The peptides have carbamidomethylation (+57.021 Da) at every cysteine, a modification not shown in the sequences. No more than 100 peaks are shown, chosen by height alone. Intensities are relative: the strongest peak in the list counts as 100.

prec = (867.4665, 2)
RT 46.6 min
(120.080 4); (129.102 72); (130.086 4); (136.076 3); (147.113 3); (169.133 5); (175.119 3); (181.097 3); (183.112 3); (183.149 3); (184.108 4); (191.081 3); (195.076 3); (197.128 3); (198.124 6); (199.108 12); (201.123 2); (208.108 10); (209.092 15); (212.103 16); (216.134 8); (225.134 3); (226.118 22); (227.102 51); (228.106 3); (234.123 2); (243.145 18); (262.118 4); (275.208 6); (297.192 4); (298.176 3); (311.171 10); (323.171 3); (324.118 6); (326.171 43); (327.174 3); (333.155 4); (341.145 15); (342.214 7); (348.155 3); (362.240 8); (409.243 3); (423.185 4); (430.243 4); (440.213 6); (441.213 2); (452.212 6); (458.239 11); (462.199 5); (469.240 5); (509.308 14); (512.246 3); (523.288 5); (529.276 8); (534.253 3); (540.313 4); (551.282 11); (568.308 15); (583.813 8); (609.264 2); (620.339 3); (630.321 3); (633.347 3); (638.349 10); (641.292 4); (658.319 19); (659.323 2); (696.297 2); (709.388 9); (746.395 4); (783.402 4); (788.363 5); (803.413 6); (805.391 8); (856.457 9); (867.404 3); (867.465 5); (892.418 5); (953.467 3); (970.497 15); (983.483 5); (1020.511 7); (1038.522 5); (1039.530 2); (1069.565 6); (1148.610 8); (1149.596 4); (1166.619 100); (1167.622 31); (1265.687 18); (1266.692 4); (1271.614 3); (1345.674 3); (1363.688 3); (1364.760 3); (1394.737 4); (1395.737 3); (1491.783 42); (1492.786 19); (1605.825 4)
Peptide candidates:
#1 KNPEVPVNFAEFSKK (confidence 0.99)
Elemental formula: C80H124N20O23; Monoisotopic mass: 1732.9148 Da; Intensity explained: 84%; Organism: Homo sapiens; Order taken from the database: none
Explained peaks: y10 = 1166.619; y1-H2O = 129.102; PE internal = 227.102; PEV internal = 326.171; y13 = 1491.783; y10+i = 1167.622; b2-NH3 = 226.118; y13+i = 1492.786; PVNFAE internal = 658.319; b2 = 243.145; y11 = 1265.687; NP internal = 212.103; NPE internal = 341.145; PE-H2O internal = 209.092; y8 = 970.497; b5 = 568.308; y4 = 509.308; PE-CO internal = 199.108; PVNF internal = 458.239; b5-NH3 = 551.282; y5 = 638.349; PVN internal = 311.171; y6 = 709.388; y7 = 856.457; SK internal = 216.134; y10-H2O = 1148.610; y10^2 = 583.813; PVNFA internal = 529.276; y3 = 362.240; b4-NH3 = 452.212; y9 = 1069.565; y2 = 275.208; y14^2 = 803.413; NPEV internal = 440.213; SK-H2O internal = 198.124; NFAE internal = 462.199; b4 = 469.240; precursor^2 = 867.465; VP-CO internal = 169.133; y11+i = 1266.692; NP-CO internal = 184.108; immonium F = 120.080; NF internal = 262.118; NFA internal = 333.155; a5 = 540.313; y12 = 1394.737; y13^2 = 746.395; y14 = 1605.825; y10-NH3 = 1149.596; y1-NH3 = 130.086; b2-H2O = 225.134; FAE internal = 348.155; b3-NH3 = 323.171; y11^2 = 633.347; VP internal = 197.128; y5-H2O = 620.339; y12+i = 1395.737; PE internal+i = 228.106; y8-NH3 = 953.467; PEV internal+i = 327.174; y1 = 147.113; NF-CO internal = 234.123; NPEV internal+i = 441.213; PVNFAE internal+i = 659.323

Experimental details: Sampled organism(s): Homo sapiens. Recorded for this sample: clinical group: histologically normal; time: fetal; material: ovary; extract: basic reversed-phase peptide fractionation; method: basic reversed-phase fractionation, LTQ Orbitrap Elite; fraction: 12. Digestion was done with trypsin. Fragment ions were generated by HCD.